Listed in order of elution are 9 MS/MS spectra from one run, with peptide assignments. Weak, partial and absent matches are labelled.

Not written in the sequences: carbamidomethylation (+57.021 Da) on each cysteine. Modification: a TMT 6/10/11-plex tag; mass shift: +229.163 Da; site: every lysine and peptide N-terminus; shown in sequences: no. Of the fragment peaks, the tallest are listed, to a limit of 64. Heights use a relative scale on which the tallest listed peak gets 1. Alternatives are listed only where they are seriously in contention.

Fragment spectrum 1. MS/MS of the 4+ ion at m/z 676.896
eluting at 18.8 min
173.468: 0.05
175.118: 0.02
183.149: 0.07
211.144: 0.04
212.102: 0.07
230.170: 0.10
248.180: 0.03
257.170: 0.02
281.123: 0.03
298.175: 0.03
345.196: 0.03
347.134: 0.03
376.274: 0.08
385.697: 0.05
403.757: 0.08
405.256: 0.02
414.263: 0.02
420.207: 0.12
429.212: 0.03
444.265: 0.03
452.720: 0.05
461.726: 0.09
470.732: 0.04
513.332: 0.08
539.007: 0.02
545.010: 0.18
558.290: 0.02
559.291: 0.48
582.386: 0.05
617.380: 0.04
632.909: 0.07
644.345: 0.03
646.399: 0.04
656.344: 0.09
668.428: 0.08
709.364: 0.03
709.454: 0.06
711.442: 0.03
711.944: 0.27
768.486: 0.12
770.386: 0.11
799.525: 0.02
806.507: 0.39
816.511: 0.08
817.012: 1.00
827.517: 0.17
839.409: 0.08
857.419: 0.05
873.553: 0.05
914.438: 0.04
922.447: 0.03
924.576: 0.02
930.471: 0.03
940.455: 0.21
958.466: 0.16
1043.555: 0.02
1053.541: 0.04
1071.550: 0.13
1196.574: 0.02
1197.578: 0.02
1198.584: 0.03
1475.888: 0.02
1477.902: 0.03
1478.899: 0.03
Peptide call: DVDPNSTLPLSATKPPVHK picked at isotope +1
Chance of being right: 0.99
Elemental formula: C113[13C]12H206N27[15N]3O35
Share of listed intensity explained: 80%
Explained peaks:
173.468: 0.05 [none]
175.118: 0.02 [none]
183.149: 0.07 [LP-CO internal]
211.144: 0.04 [LP internal]
212.102: 0.07 [PN internal]
230.170: 0.10 [tag ion]
248.180: 0.03 [none]
257.170: 0.02 [y2^2+]
281.123: 0.03 [none]
298.175: 0.03 [PLS internal]
345.196: 0.03 [b1]
347.134: 0.03 [none]
376.274: 0.08 [y1]
385.697: 0.05 [none]
403.757: 0.08 [y5^2+]
405.256: 0.02 [none]
414.263: 0.02 [none]
420.207: 0.12 [none]
429.212: 0.03 [none]
444.265: 0.03 [b2]
452.720: 0.05 [none]
461.726: 0.09 [none]
470.732: 0.04 [none]
513.332: 0.08 [y2]
539.007: 0.02 [none]
545.010: 0.18 [y11^3+]
558.290: 0.02 [none]
559.291: 0.48 [b3]
582.386: 0.05 [y6^2+]
617.380: 0.04 [SATK internal]
632.909: 0.07 [y7^2+]
644.345: 0.03 [none]
646.399: 0.04 [none]
656.344: 0.09 [b4]
668.428: 0.08 [y8^2+]
709.364: 0.03 [none]
709.454: 0.06 [y4]
711.442: 0.03 [none]
711.944: 0.27 [y9^2+]
768.486: 0.12 [y10^2+]
770.386: 0.11 [b5]
799.525: 0.02 [none]
806.507: 0.39 [y5]
816.511: 0.08 [none]
817.012: 1.00 [y11^2+]
827.517: 0.17 [PLSATK internal]
839.409: 0.08 [b6-H2O]
857.419: 0.05 [b6]
873.553: 0.05 [y12^2+]
914.438: 0.04 [none]
922.447: 0.03 [none]
924.576: 0.02 [none]
930.471: 0.03 [a7]
940.455: 0.21 [b7-H2O]
958.466: 0.16 [b7]
1043.555: 0.02 [a8]
1053.541: 0.04 [b8-H2O]
1071.550: 0.13 [b8]
1196.574: 0.02 [none]
1197.578: 0.02 [none]
1198.584: 0.03 [none]
1475.888: 0.02 [none]
1477.902: 0.03 [none]
1478.899: 0.03 [none]

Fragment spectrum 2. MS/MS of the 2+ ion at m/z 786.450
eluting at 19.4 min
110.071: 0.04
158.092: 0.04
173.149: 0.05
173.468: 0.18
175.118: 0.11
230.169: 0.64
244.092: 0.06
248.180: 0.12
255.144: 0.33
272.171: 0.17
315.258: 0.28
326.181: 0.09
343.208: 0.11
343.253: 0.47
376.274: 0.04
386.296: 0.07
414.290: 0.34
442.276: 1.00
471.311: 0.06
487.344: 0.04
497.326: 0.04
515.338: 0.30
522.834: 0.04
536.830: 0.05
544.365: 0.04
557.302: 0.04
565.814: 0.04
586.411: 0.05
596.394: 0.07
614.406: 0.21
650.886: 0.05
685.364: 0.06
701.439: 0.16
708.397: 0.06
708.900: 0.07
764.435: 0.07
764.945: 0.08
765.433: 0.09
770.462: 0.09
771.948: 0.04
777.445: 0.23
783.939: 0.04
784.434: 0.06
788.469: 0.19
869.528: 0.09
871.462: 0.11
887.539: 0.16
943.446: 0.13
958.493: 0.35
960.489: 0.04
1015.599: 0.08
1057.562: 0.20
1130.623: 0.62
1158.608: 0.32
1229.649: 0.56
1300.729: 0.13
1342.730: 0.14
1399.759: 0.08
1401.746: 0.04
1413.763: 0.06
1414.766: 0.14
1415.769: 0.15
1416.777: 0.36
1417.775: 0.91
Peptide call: LATVSSVQDVAPR
Chance of being right: 0.99
Elemental formula: C65[13C]4H119N18[15N]O22
Share of listed intensity explained: 71%
Explained peaks:
110.071: 0.04 [none]
158.092: 0.04 [y1-NH3]
173.149: 0.05 [none]
173.468: 0.18 [none]
175.118: 0.11 [y1]
230.169: 0.64 [tag ion]
244.092: 0.06 [QD internal]
248.180: 0.12 [none]
255.144: 0.33 [y2-NH3]
272.171: 0.17 [y2]
315.258: 0.28 [a1]
326.181: 0.09 [y3-NH3]
343.208: 0.11 [y3]
343.253: 0.47 [b1]
376.274: 0.04 [none]
386.296: 0.07 [a2]
414.290: 0.34 [b2]
442.276: 1.00 [y4]
471.311: 0.06 [none]
487.344: 0.04 [a3]
497.326: 0.04 [b3-H2O]
515.338: 0.30 [b3]
522.834: 0.04 [none]
536.830: 0.05 [none]
544.365: 0.04 [none]
557.302: 0.04 [y5]
565.814: 0.04 [none]
586.411: 0.05 [a4]
596.394: 0.07 [b4-H2O]
614.406: 0.21 [b4]
650.886: 0.05 [none]
685.364: 0.06 [y6]
701.439: 0.16 [b5]
708.397: 0.06 [none]
708.900: 0.07 [none]
764.435: 0.07 [none]
764.945: 0.08 [none]
765.433: 0.09 [none]
770.462: 0.09 [b6-H2O]
771.948: 0.04 [none]
777.445: 0.23 [p-H2O^2+]
783.939: 0.04 [none]
784.434: 0.06 [y7]
788.469: 0.19 [b6]
869.528: 0.09 [b7-H2O]
871.462: 0.11 [y8]
887.539: 0.16 [b7]
943.446: 0.13 [none]
958.493: 0.35 [y9]
960.489: 0.04 [none]
1015.599: 0.08 [b8]
1057.562: 0.20 [y10]
1130.623: 0.62 [b9]
1158.608: 0.32 [y11]
1229.649: 0.56 [y12]
1300.729: 0.13 [b11]
1342.730: 0.14 [none]
1399.759: 0.08 [none]
1401.746: 0.04 [none]
1413.763: 0.06 [none]
1414.766: 0.14 [none]
1415.769: 0.15 [none]
1416.777: 0.36 [none]
1417.775: 0.91 [none]

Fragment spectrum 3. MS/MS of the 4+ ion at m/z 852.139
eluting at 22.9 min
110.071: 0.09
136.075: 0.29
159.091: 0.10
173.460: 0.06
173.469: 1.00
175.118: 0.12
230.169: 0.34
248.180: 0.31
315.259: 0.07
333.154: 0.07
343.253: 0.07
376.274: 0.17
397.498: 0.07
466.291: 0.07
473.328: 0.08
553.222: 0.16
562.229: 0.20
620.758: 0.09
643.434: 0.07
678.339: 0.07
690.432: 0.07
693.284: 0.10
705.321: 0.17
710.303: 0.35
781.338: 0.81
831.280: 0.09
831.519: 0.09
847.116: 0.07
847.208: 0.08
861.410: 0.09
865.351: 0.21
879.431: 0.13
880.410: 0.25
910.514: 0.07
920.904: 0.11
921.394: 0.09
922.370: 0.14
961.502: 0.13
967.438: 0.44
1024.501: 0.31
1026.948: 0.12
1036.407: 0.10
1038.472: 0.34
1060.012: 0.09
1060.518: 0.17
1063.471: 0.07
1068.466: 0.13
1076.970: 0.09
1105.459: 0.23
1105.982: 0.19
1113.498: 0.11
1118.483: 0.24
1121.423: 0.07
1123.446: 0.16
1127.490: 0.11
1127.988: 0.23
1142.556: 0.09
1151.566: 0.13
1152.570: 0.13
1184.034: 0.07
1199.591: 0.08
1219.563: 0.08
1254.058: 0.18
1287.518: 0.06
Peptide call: ECWCGNSYAPTREPNTTLASVANCNFR picked at isotope +1
Chance of being right: 0.99
Elemental formula: C140[13C]4H219N42[15N]O47S3
Share of listed intensity explained: 56%
Explained peaks:
110.071: 0.09 [none]
136.075: 0.29 [Imm-Y]
159.091: 0.10 [Imm-W]
173.460: 0.06 [none]
173.469: 1.00 [none]
175.118: 0.12 [y1]
230.169: 0.34 [tag ion]
248.180: 0.31 [none]
315.259: 0.07 [none]
333.154: 0.07 [none]
343.253: 0.07 [none]
376.274: 0.17 [none]
397.498: 0.07 [none]
466.291: 0.07 [none]
473.328: 0.08 [none]
553.222: 0.16 [none]
562.229: 0.20 [none]
620.758: 0.09 [none]
643.434: 0.07 [none]
678.339: 0.07 [none]
690.432: 0.07 [none]
693.284: 0.10 [none]
705.321: 0.17 [b3]
710.303: 0.35 [y5]
781.338: 0.81 [y6]
831.280: 0.09 [none]
831.519: 0.09 [none]
847.116: 0.07 [none]
847.208: 0.08 [none]
861.410: 0.09 [none]
865.351: 0.21 [b4]
879.431: 0.13 [none]
880.410: 0.25 [y7]
910.514: 0.07 [none]
920.904: 0.11 [b13^2+]
921.394: 0.09 [none]
922.370: 0.14 [b5]
961.502: 0.13 [none]
967.438: 0.44 [y8]
1024.501: 0.31 [y18^2+]
1026.948: 0.12 [none]
1036.407: 0.10 [b6]
1038.472: 0.34 [y9]
1060.012: 0.09 [y19^2+]
1060.518: 0.17 [y19^2+ 13C]
1063.471: 0.07 [none]
1068.466: 0.13 [b16-NH3^2+]
1076.970: 0.09 [b16^2+]
1105.459: 0.23 [none]
1105.982: 0.19 [none]
1113.498: 0.11 [none]
1118.483: 0.24 [b17-H2O^2+]
1121.423: 0.07 [none]
1123.446: 0.16 [b7]
1127.490: 0.11 [b17^2+]
1127.988: 0.23 [b17^2+ 13C]
1142.556: 0.09 [none]
1151.566: 0.13 [y10]
1152.570: 0.13 [y10 13C]
1184.034: 0.07 [b18^2+]
1199.591: 0.08 [none]
1219.563: 0.08 [b19^2+]
1254.058: 0.18 [b20-H2O^2+]
1287.518: 0.06 [none]

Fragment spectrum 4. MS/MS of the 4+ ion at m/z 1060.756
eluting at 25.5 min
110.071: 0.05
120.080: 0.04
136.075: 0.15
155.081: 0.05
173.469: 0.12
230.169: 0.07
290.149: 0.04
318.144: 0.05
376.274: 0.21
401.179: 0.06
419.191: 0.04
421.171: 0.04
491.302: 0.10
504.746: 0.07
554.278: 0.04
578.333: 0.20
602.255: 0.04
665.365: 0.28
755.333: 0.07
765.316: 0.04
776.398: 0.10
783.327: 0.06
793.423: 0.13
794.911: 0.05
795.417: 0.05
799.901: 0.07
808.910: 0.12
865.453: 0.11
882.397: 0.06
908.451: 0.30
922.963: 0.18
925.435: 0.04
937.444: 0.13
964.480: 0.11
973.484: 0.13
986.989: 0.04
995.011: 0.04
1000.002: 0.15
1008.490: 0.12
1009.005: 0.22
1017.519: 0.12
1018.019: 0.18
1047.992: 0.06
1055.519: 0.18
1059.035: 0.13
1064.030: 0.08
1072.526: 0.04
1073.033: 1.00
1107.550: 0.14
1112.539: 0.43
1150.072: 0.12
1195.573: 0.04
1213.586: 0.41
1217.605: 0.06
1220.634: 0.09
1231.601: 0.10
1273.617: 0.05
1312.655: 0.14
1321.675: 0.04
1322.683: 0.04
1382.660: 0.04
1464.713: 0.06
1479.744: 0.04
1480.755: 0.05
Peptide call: TYQAEDAVLTGTHIDTAQPGYTGSGYVTGFDQSSDK picked at isotope +1
Chance of being right: 0.90
Elemental formula: C179[13C]8H282N44[15N]2O66
Share of listed intensity explained: 82%
Explained peaks:
110.071: 0.05 [Imm-H]
120.080: 0.04 [Imm-F]
136.075: 0.15 [Imm-Y]
155.081: 0.05 [PG internal]
173.469: 0.12 [none]
230.169: 0.07 [tag ion]
290.149: 0.04 [none]
318.144: 0.05 [PGY internal]
376.274: 0.21 [y1]
401.179: 0.06 [none]
419.191: 0.04 [PGYT internal]
421.171: 0.04 [TGFD internal]
491.302: 0.10 [y2]
504.746: 0.07 [none]
554.278: 0.04 [none]
578.333: 0.20 [y3]
602.255: 0.04 [none]
665.365: 0.28 [y4]
755.333: 0.07 [none]
765.316: 0.04 [none]
776.398: 0.10 [y5-NH3]
783.327: 0.06 [none]
793.423: 0.13 [y5]
794.911: 0.05 [none]
795.417: 0.05 [none]
799.901: 0.07 [b13-H2O^2+]
808.910: 0.12 [b13^2+]
865.453: 0.11 [b14^2+]
882.397: 0.06 [none]
908.451: 0.30 [y6]
922.963: 0.18 [b15^2+]
925.435: 0.04 [none]
937.444: 0.13 [b6]
964.480: 0.11 [b16-H2O^2+]
973.484: 0.13 [b16^2+]
986.989: 0.04 [none]
995.011: 0.04 [none]
1000.002: 0.15 [b17-H2O^2+]
1008.490: 0.12 [b7]
1009.005: 0.22 [b17^2+]
1017.519: 0.12 [none]
1018.019: 0.18 [none]
1047.992: 0.06 [y18^2+]
1055.519: 0.18 [y7]
1059.035: 0.13 [none]
1064.030: 0.08 [b18-H2O^2+]
1072.526: 0.04 [none]
1073.033: 1.00 [b18^2+]
1107.550: 0.14 [b8]
1112.539: 0.43 [y8]
1150.072: 0.12 [b20^2+]
1195.573: 0.04 [y9-H2O]
1213.586: 0.41 [y9]
1217.605: 0.06 [none]
1220.634: 0.09 [b9]
1231.601: 0.10 [b21^2+]
1273.617: 0.05 [b22-NH3^2+]
1312.655: 0.14 [y10]
1321.675: 0.04 [b10]
1322.683: 0.04 [b10 13C]
1382.660: 0.04 [b25^2+]
1464.713: 0.06 [none]
1479.744: 0.04 [b12]
1480.755: 0.05 [b12 13C]

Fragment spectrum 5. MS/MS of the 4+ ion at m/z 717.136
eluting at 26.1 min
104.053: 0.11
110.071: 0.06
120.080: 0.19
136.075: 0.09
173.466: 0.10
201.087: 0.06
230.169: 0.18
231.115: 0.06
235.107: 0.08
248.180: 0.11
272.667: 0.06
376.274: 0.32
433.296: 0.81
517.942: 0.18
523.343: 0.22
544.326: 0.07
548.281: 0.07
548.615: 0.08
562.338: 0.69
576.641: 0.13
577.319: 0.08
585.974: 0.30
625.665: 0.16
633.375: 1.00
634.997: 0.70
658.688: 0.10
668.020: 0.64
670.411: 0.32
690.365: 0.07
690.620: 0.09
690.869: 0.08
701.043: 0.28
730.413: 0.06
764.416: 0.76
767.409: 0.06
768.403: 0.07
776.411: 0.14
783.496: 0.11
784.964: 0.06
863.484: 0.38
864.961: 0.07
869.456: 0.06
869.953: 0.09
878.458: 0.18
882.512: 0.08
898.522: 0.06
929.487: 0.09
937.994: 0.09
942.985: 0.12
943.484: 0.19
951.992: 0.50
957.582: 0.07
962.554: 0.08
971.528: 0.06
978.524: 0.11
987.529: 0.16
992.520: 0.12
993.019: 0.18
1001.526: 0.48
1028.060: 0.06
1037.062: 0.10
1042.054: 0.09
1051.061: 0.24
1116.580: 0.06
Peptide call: RRPQDRDETVCLFVVMAEGK picked at isotope +1
Chance of being right: 0.99
Elemental formula: C117[13C]8H208N34[15N]2O36S2
Share of listed intensity explained: 75%
Explained peaks:
104.053: 0.11 [Imm-M]
110.071: 0.06 [none]
120.080: 0.19 [Imm-F]
136.075: 0.09 [none]
173.466: 0.10 [none]
201.087: 0.06 [AE internal]
230.169: 0.18 [tag ion]
231.115: 0.06 [VM internal]
235.107: 0.08 [none]
248.180: 0.11 [none]
272.667: 0.06 [y3-H2O^2+]
376.274: 0.32 [y1]
433.296: 0.81 [y2]
517.942: 0.18 [none]
523.343: 0.22 [none]
544.326: 0.07 [y3-H2O]
548.281: 0.07 [b11^3+]
548.615: 0.08 [b11^3+ 13C]
562.338: 0.69 [y3]
576.641: 0.13 [none]
577.319: 0.08 [b7^2+]
585.974: 0.30 [b12^3+]
625.665: 0.16 [none]
633.375: 1.00 [y4]
634.997: 0.70 [b13^3+]
658.688: 0.10 [none]
668.020: 0.64 [b14^3+]
670.411: 0.32 [none]
690.365: 0.07 [none]
690.620: 0.09 [none]
690.869: 0.08 [none]
701.043: 0.28 [b15^3+]
730.413: 0.06 [none]
764.416: 0.76 [y5]
767.409: 0.06 [none]
768.403: 0.07 [b17^3+]
776.411: 0.14 [none]
783.496: 0.11 [none]
784.964: 0.06 [none]
863.484: 0.38 [y6]
864.961: 0.07 [none]
869.456: 0.06 [b12-H2O^2+]
869.953: 0.09 [b12-NH3^2+]
878.458: 0.18 [b12^2+]
882.512: 0.08 [b5]
898.522: 0.06 [none]
929.487: 0.09 [none]
937.994: 0.09 [none]
942.985: 0.12 [b13-H2O^2+]
943.484: 0.19 [b13-NH3^2+]
951.992: 0.50 [b13^2+]
957.582: 0.07 [none]
962.554: 0.08 [y7]
971.528: 0.06 [none]
978.524: 0.11 [none]
987.529: 0.16 [none]
992.520: 0.12 [b14-H2O^2+]
993.019: 0.18 [b14-NH3^2+]
1001.526: 0.48 [b14^2+]
1028.060: 0.06 [none]
1037.062: 0.10 [none]
1042.054: 0.09 [b15-H2O^2+]
1051.061: 0.24 [b15^2+]
1116.580: 0.06 [b16^2+]

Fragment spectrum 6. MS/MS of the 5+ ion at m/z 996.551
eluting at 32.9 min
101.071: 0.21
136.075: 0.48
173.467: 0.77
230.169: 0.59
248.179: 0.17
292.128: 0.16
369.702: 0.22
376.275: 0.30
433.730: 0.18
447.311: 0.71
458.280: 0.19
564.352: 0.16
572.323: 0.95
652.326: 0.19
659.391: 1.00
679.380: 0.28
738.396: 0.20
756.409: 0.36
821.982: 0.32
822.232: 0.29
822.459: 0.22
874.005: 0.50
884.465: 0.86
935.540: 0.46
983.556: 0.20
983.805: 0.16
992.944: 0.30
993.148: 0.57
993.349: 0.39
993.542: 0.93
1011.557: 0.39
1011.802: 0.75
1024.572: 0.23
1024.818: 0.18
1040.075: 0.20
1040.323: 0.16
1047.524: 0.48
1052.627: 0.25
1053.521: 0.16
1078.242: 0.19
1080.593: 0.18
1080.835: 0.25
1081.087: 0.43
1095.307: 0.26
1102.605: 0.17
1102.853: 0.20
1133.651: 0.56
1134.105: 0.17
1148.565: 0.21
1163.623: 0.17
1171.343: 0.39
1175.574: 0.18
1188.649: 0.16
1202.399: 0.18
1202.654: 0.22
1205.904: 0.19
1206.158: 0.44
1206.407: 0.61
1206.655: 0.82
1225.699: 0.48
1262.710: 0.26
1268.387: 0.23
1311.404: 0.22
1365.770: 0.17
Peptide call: VENPSQYQQYLDELKPLREELSIPLKEDLYPDAK picked at isotope +1
Chance of being right: 0.90
Elemental formula: C215[13C]16H366N48[15N]4O68
Share of listed intensity explained: 52%
Explained peaks:
101.071: 0.21 [Imm-Q]
136.075: 0.48 [Imm-Y]
173.467: 0.77 [none]
230.169: 0.59 [tag ion]
248.179: 0.17 [none]
292.128: 0.16 [QY internal]
369.702: 0.22 [none]
376.275: 0.30 [y1]
433.730: 0.18 [none]
447.311: 0.71 [y2]
458.280: 0.19 [b2]
564.352: 0.16 [none]
572.323: 0.95 [b3]
652.326: 0.19 [none]
659.391: 1.00 [y4]
679.380: 0.28 [none]
738.396: 0.20 [b5-H2O]
756.409: 0.36 [b5]
821.982: 0.32 [none]
822.232: 0.29 [none]
822.459: 0.22 [y5]
874.005: 0.50 [y11^2+]
884.465: 0.86 [b6]
935.540: 0.46 [y6]
983.556: 0.20 [none]
983.805: 0.16 [none]
992.944: 0.30 [p-NH3^5+]
993.148: 0.57 [p-NH3^5+ 13C]
993.349: 0.39 [p-NH3^5+ 13C2]
993.542: 0.93 [p-NH3^5+ 13C3]
1011.557: 0.39 [none]
1011.802: 0.75 [none]
1024.572: 0.23 [none]
1024.818: 0.18 [none]
1040.075: 0.20 [none]
1040.323: 0.16 [none]
1047.524: 0.48 [b7]
1052.627: 0.25 [none]
1053.521: 0.16 [none]
1078.242: 0.19 [none]
1080.593: 0.18 [none]
1080.835: 0.25 [none]
1081.087: 0.43 [none]
1095.307: 0.26 [y22^3+]
1102.605: 0.17 [none]
1102.853: 0.20 [none]
1133.651: 0.56 [y23^3+]
1134.105: 0.17 [none]
1148.565: 0.21 [none]
1163.623: 0.17 [none]
1171.343: 0.39 [y24^3+]
1175.574: 0.18 [none]
1188.649: 0.16 [none]
1202.399: 0.18 [none]
1202.654: 0.22 [none]
1205.904: 0.19 [none]
1206.158: 0.44 [none]
1206.407: 0.61 [none]
1206.655: 0.82 [none]
1225.699: 0.48 [y25^3+]
1262.710: 0.26 [none]
1268.387: 0.23 [y26^3+]
1311.404: 0.22 [none]
1365.770: 0.17 [none]

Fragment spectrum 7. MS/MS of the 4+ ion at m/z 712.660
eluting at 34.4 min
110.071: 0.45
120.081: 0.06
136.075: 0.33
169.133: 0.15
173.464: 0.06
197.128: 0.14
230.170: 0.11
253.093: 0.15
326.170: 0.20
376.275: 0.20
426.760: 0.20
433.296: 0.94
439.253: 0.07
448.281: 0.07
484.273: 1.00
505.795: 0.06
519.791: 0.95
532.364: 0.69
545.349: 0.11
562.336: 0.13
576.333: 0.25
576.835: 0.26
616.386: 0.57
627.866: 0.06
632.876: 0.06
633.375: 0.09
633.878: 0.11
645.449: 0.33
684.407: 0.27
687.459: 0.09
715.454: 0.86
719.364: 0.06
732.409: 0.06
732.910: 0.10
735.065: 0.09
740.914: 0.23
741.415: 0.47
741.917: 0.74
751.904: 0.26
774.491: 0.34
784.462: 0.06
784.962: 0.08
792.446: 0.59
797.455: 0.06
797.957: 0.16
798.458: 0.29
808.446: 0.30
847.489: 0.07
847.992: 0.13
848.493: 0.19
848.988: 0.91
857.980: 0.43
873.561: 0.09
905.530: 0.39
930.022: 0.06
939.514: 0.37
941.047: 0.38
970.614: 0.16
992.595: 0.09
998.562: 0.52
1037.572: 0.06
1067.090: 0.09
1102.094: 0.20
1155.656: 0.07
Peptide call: no peptide assigned

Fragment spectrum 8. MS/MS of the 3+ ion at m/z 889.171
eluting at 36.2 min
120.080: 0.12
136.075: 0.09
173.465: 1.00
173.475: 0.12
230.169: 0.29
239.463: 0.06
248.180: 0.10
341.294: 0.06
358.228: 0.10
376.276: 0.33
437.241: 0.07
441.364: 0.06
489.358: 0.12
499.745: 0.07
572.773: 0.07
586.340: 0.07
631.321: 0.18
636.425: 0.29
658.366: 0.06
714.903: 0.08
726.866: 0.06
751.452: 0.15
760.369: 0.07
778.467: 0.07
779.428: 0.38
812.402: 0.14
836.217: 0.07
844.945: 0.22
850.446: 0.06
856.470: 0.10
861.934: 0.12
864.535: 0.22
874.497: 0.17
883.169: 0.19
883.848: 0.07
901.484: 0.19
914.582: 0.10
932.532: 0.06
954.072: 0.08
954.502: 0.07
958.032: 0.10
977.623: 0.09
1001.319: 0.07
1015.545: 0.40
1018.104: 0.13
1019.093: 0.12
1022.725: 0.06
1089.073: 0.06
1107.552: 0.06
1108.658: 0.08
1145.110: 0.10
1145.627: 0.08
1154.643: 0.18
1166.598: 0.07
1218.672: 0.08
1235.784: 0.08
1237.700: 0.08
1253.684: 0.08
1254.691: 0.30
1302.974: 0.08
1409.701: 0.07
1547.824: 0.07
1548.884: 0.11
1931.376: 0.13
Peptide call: QTGN[Deamidated]EKPTLEMLLDFLK
Chance of being right: 0.98
Elemental formula: C112[13C]12H204N23[15N]3O35S
Share of listed intensity explained: 50%
Explained peaks:
120.080: 0.12 [Imm-F]
136.075: 0.09 [none]
173.465: 1.00 [none]
173.475: 0.12 [none]
230.169: 0.29 [tag ion]
239.463: 0.06 [none]
248.180: 0.10 [none]
341.294: 0.06 [none]
358.228: 0.10 [b1]
376.276: 0.33 [y1]
437.241: 0.07 [none]
441.364: 0.06 [none]
489.358: 0.12 [y2]
499.745: 0.07 [none]
572.773: 0.07 [none]
586.340: 0.07 [none]
631.321: 0.18 [b4]
636.425: 0.29 [y3]
658.366: 0.06 [b8^2+]
714.903: 0.08 [b9^2+]
726.866: 0.06 [none]
751.452: 0.15 [y4]
760.369: 0.07 [b5]
778.467: 0.07 [none]
779.428: 0.38 [b10^2+]
812.402: 0.14 [none]
836.217: 0.07 [none]
844.945: 0.22 [b11^2+]
850.446: 0.06 [none]
856.470: 0.10 [none]
861.934: 0.12 [none]
864.535: 0.22 [y5]
874.497: 0.17 [none]
883.169: 0.19 [p-H2O^3+]
883.848: 0.07 [none]
901.484: 0.19 [b12^2+]
914.582: 0.10 [none]
932.532: 0.06 [none]
954.072: 0.08 [none]
954.502: 0.07 [none]
958.032: 0.10 [b13^2+]
977.623: 0.09 [y6]
1001.319: 0.07 [none]
1015.545: 0.40 [b14^2+]
1018.104: 0.13 [y13^2+]
1019.093: 0.12 [none]
1022.725: 0.06 [none]
1089.073: 0.06 [b15^2+]
1107.552: 0.06 [none]
1108.658: 0.08 [y7]
1145.110: 0.10 [none]
1145.627: 0.08 [b16^2+]
1154.643: 0.18 [y16^2+]
1166.598: 0.07 [none]
1218.672: 0.08 [none]
1235.784: 0.08 [none]
1237.700: 0.08 [y8]
1253.684: 0.08 [none]
1254.691: 0.30 [none]
1302.974: 0.08 [none]
1409.701: 0.07 [none]
1547.824: 0.07 [none]
1548.884: 0.11 [y11]
1931.376: 0.13 [none]

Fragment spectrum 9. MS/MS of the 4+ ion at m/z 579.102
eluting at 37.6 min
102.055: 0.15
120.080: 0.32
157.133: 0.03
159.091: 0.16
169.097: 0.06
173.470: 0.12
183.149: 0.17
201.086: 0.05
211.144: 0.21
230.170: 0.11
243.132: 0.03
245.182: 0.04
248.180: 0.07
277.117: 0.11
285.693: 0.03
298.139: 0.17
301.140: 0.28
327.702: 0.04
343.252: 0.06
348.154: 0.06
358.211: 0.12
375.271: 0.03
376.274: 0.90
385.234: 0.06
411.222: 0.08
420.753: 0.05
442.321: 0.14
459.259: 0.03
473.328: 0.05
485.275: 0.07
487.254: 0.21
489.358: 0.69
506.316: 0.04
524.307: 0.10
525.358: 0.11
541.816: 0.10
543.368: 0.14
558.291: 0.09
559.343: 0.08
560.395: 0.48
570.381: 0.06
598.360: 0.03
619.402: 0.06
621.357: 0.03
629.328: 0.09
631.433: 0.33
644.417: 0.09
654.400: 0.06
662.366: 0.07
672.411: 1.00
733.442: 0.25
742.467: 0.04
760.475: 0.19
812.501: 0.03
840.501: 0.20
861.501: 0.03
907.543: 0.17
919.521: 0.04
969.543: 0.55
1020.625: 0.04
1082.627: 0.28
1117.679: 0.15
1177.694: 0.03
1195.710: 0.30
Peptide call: LVTEPAEIIPLFEAALK picked at isotope +1
Chance of being right: 0.99
Elemental formula: C104[13C]8H184N20[15N]2O29
Share of listed intensity explained: 83%
Explained peaks:
102.055: 0.15 [Imm-E]
120.080: 0.32 [Imm-F]
157.133: 0.03 [none]
159.091: 0.16 [none]
169.097: 0.06 [PA internal]
173.470: 0.12 [none]
183.149: 0.17 [IP-CO internal]
201.086: 0.05 [AE internal]
211.144: 0.21 [IP internal]
230.170: 0.11 [tag ion]
243.132: 0.03 [EI internal]
245.182: 0.04 [y2^2+]
248.180: 0.07 [none]
277.117: 0.11 [FE internal]
285.693: 0.03 [none]
298.139: 0.17 [EPA internal]
301.140: 0.28 [none]
327.702: 0.04 [none]
343.252: 0.06 [b1]
348.154: 0.06 [FEA internal]
358.211: 0.12 [PLF internal]
375.271: 0.03 [none]
376.274: 0.90 [y1]
385.234: 0.06 [none]
411.222: 0.08 [PAEI internal]
420.753: 0.05 [none]
442.321: 0.14 [b2]
459.259: 0.03 [none]
473.328: 0.05 [none]
485.275: 0.07 [none]
487.254: 0.21 [PLFE internal]
489.358: 0.69 [y2]
506.316: 0.04 [none]
524.307: 0.10 [PAEII internal]
525.358: 0.11 [b3-H2O]
541.816: 0.10 [none]
543.368: 0.14 [b3]
558.291: 0.09 [PLFEA internal]
559.343: 0.08 [y8^2+]
560.395: 0.48 [y3]
570.381: 0.06 [none]
598.360: 0.03 [none]
619.402: 0.06 [none]
621.357: 0.03 [PAEIIP internal]
629.328: 0.09 [PLFEAA internal]
631.433: 0.33 [y4]
644.417: 0.09 [a4]
654.400: 0.06 [b4-H2O]
662.366: 0.07 [none]
672.411: 1.00 [b4]
733.442: 0.25 [none]
742.467: 0.04 [y5-H2O]
760.475: 0.19 [y5]
812.501: 0.03 [a6]
840.501: 0.20 [b6]
861.501: 0.03 [none]
907.543: 0.17 [y6]
919.521: 0.04 [none]
969.543: 0.55 [b7]
1020.625: 0.04 [y7]
1082.627: 0.28 [b8]
1117.679: 0.15 [y8]
1177.694: 0.03 [b9-H2O]
1195.710: 0.30 [b9]

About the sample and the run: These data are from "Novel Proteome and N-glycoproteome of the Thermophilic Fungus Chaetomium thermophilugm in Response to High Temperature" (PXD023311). The specimen is from Thermochaetoides thermophila. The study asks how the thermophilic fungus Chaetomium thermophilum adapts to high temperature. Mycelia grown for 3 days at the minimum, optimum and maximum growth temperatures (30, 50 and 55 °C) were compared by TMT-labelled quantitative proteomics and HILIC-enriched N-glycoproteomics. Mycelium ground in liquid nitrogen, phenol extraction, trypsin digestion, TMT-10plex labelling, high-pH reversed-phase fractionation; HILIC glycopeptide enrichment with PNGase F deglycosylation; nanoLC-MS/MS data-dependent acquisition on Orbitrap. The proteins had been digested by trypsin. The fragmentation method was HCD, and the measurements were made on Q Exactive Plus.